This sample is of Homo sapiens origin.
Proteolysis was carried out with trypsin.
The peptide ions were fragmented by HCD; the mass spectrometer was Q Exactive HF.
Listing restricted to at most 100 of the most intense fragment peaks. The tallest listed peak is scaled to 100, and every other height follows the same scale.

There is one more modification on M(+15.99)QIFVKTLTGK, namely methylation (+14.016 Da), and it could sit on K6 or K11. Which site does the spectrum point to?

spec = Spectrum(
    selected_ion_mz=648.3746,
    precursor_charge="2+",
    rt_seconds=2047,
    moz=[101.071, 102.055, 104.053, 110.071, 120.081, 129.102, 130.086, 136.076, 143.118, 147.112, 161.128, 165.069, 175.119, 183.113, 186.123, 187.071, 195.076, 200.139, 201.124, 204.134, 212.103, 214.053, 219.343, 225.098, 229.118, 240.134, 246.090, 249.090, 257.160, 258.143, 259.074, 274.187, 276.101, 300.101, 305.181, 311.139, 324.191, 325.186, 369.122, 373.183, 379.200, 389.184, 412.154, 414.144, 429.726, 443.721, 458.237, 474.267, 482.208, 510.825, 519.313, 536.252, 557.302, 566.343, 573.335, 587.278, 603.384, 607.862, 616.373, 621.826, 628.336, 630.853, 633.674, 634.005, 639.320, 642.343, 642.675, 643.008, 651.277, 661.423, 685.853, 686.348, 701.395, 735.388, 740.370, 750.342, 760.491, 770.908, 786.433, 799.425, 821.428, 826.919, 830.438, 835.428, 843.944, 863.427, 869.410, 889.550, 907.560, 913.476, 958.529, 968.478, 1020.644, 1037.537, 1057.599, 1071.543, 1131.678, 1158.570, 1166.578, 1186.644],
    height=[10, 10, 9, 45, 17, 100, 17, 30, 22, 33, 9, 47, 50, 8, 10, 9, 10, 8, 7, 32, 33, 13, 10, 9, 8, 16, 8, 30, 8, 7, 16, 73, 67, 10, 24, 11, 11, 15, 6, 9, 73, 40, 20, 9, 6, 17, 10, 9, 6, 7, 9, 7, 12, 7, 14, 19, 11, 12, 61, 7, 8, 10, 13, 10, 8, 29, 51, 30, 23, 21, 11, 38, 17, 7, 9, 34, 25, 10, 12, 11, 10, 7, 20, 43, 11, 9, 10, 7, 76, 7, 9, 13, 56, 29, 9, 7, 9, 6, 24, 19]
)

Result: site K6, M(+15.99)QIFVK(+14.02)TLTGK. Putting the modification on K6 matches y1 at 147.112, y2 at 204.134 and y3 at 305.181; putting it on K11 does not.

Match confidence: 0.90
Peaks accounted for:
147.11	y1
204.13	y2
305.18	y3
519.31	y5
661.42	y6
760.49	y7
907.56	y8
1020.64	y9
510.83	y9(2+)
276.10	b2
389.18	b3
536.25	b4
129.10	y1-H2O
130.09	y1-NH3
186.12	y2-H2O
889.55	y8-H2O
1131.68	y10-NH3
566.34	y10-NH3(2+)
212.10	b2-CH4SO
259.07	b2-NH3
325.19	b3-CH4SO
616.37	p-CH4SO(2+)
101.07	imm(Q)
104.05	imm(M)
120.08	imm(F)